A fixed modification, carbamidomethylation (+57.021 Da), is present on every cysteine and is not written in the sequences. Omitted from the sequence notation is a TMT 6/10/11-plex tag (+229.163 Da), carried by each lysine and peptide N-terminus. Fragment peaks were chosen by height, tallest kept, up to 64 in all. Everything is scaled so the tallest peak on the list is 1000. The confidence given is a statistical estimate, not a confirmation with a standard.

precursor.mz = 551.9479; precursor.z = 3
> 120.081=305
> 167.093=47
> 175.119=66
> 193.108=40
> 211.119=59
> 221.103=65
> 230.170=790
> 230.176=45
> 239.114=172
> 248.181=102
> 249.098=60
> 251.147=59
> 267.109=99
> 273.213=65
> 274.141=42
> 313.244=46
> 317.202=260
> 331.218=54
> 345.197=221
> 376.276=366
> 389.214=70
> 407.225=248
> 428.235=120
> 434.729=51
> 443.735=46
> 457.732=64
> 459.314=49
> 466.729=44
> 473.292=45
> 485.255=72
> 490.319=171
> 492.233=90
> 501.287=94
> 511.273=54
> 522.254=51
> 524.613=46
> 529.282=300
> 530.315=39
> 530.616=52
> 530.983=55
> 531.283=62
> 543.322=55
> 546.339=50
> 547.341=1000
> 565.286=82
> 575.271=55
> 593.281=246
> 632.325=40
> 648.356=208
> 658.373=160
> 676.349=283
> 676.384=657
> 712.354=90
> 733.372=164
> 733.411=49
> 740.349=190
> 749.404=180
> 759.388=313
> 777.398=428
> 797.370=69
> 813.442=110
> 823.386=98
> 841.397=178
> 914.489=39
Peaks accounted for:
| m/z | ion |
|---|---|
| 120.081 | imm. F |
| 211.119 | internal TH-CO |
| 221.103 | internal TH-H2O |
| 230.170 | whole tag |
| 239.114 | internal TH |
| 249.098 | internal HE-H2O |
| 267.109 | internal HE |
| 317.202 | a1 |
| 345.197 | b1 |
| 376.276 | y1 |
| 407.225 | y5 2+ |
| 428.235 | b2-CH4SO |
| 473.292 | y2-NH3 |
| 490.319 | y2 |
| 492.233 | b2 |
| 529.282 | b3-CH4SO |
| 530.315 | y3-NH3 |
| 530.616 | p-CH4SO 3+ |
| 531.283 | y7 2+ |
| 547.341 | y3 |
| 565.286 | a3 |
| 575.271 | b3-H2O |
| 593.281 | b3 |
| 658.373 | y4-H2O |
| 676.349 | b4-CH4SO |
| 676.384 | y4 |
| 712.354 | a4 |
| 740.349 | b4 |
| 777.398 | b5-CH4SO |
| 813.442 | y5 |
| 823.386 | b5-H2O |
| 841.397 | b5 |
| 914.489 | y6 |
First choice: DM[+15.9949]TFTHEGNK
Estimated confidence: 99%
Theoretical neutral mass: 1652.8234 Da
Precursor error: -0.9 ppm
Matched intensity: 75%
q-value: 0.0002
Precursor neutral mass: 1652.822 Da
Order not fixed by the main ion series: none

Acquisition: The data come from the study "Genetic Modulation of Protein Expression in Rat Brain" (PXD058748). In terms of species, the sample is from Rattus norvegicus. Sample conditions: material: whole brain. The sample was digested using trypsin. Instrument and fragmentation method: Orbitrap Fusion, HCD.